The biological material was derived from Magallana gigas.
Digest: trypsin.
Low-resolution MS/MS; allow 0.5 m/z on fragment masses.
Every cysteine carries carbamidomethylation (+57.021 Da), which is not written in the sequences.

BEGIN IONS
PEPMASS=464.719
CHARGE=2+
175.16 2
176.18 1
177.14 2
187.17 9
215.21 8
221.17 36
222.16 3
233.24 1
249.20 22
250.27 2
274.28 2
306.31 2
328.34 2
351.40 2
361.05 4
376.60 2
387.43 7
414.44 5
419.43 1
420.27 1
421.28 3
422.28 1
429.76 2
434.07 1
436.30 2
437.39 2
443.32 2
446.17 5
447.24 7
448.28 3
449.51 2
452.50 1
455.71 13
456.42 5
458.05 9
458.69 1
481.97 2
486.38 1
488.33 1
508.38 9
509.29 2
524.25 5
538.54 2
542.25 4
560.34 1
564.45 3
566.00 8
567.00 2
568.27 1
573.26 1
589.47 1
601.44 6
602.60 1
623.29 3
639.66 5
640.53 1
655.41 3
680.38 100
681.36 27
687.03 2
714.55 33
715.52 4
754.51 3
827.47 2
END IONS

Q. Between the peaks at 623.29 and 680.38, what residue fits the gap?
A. Peak-to-peak difference 57.09; matches glycine (G), residue mass 57.02.

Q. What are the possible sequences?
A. TFGDFWR
Assignment confidence: 0.99

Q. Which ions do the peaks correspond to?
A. a2 (221.17), b2 (249.20), y6++ (414.44), b4 (421.28), b4 13C (422.28), precursor-H2O++ (455.71), y3 (508.38), y3 13C (509.29), y4 (623.29), y5 (680.38), y5 13C (681.36), b6 (754.51)

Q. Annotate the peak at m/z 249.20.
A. mz=249.20; ion=b2; description=the first 2 residues (TF), charge 1+

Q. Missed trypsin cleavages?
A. Missed sites: 0.

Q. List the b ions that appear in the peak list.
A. b2, b4 and b6.